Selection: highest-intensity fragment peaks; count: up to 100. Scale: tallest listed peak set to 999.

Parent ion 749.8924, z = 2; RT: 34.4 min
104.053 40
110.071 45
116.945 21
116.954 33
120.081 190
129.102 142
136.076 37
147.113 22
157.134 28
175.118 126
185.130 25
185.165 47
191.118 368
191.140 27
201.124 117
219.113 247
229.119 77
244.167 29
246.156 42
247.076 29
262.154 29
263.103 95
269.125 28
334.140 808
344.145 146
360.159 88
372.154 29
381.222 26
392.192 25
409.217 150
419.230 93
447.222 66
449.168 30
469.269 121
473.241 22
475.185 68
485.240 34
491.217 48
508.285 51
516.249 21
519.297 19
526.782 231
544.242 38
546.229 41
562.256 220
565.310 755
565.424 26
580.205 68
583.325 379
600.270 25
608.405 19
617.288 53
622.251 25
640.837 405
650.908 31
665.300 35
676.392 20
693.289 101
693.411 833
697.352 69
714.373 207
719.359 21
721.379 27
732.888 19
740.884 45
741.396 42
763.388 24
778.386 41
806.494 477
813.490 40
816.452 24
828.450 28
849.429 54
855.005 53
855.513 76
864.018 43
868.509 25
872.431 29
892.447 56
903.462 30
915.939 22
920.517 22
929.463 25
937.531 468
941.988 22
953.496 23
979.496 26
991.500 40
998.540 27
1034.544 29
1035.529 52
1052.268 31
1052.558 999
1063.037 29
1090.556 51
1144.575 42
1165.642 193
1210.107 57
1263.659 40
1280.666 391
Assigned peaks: {"175.118": "y1 +R", "246.156": "y2 +A", "409.217": "y3 +Y", "508.285": "y4 +V", "565.310": "y5 +G", "693.411": "y6 +K", "806.494": "y7 +I", "937.531": "y8 +M", "469.269": "y8^2", "1052.558": "y9 +D", "526.782": "y9^2", "1165.642": "y10 +I", "583.325": "y10^2", "1280.666": "y11 +D", "640.837": "y11^2", "714.373": "y12^2 +F", "219.113": "b2 +AF", "334.140": "b3 +D", "447.222": "b4 +I", "562.256": "b5 +D", "693.289": "b6 +M", "991.500": "b9 +IKG", "1090.556": "b10 +V", "392.192": "y3-NH3", "1034.544": "y9-H2O", "1035.529": "y9-NH3", "544.242": "b5-H2O", "191.118": "a2", "419.230": "a4", "665.300": "a6", "740.884": "precursor-H2O^2", "201.124": "DI-CO internal", "229.119": "DI internal", "247.076": "DM internal", "263.103": "FD internal", "344.145": "DID internal", "360.159": "IDM internal", "473.241": "IDMI internal", "475.185": "DIDM internal", "491.217": "FDID internal", "104.053": "imm M", "120.081": "imm F", "136.076": "imm Y"}
Peptide call: AFDIDMIKGVYAR
Match confidence: 99%
PTMs: none
Monoisotopic mass: 1497.7650 Da
Mass error: +3.5 ppm
Share of listed intensity explained: 82%
Cleavages seen: 12 of 12
From protein: Aconitate hydratase A (Celly_0466, F0R9H9)
Location: 2-14

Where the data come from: Organisms in this study: Cellulophaga lytica and Pseudosulfitobacter pseudonitzschiae. Experimental condition: material: cells from agar colonies; medium: RMAR agar (1.2% agar). Peptides were produced with trypsin as the protease. Precursors were fragmented using HCD; instrument: Orbitrap Exploris 480.